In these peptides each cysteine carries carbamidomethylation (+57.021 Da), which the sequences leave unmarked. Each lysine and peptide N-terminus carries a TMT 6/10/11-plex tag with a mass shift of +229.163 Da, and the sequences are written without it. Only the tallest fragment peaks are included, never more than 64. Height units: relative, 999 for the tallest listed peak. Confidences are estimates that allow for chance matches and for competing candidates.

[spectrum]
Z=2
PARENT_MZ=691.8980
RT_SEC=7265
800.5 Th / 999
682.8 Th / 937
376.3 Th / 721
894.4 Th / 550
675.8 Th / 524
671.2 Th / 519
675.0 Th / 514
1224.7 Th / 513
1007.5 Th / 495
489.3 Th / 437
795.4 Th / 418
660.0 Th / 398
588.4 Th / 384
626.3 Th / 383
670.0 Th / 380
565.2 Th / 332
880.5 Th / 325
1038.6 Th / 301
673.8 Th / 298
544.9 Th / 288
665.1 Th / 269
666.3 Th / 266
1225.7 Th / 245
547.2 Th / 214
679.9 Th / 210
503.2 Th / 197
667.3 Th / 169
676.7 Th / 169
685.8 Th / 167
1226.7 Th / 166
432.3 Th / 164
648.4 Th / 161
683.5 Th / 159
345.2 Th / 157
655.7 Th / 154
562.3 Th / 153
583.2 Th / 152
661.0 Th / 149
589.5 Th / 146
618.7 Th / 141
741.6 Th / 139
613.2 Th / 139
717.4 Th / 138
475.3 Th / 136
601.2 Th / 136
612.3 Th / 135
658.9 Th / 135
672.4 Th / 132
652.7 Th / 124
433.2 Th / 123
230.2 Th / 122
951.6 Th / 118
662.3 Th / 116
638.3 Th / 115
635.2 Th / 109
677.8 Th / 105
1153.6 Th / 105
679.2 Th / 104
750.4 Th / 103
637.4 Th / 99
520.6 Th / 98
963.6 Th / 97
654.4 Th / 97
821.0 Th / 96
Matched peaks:
376.3 y1
489.3 y2
588.4 y3
717.4 y4
880.5 y5
951.6 y6
1038.6 y7
345.2 b1
432.3 b2
503.2 b3
795.4 b5
894.4 b6
1007.5 b7
475.3 a3
638.3 a4
682.8 prec-H2O++
589.5 y3 iso1
Interpretation: DSAYEVIK, 0.99
Mass error: -3.2 ppm
Explained intensity: 36%
Measured neutral mass: 1381.781 Da
Termini: one end was not made by the enzyme

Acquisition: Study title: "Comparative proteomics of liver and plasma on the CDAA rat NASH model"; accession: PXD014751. The sample comes from Rattus norvegicus. Experimental condition: strain: Han Wistar (RjHan:WI); time: 12 weeks on diet; diet: CDAA and CSAA animals mixed in one TMT plex. The peptides result from digestion with trypsin. The spectra come from Orbitrap Fusion Lumos, and fragmentation was by CID. The fragment scans are low resolution (about ±0.5 m/z).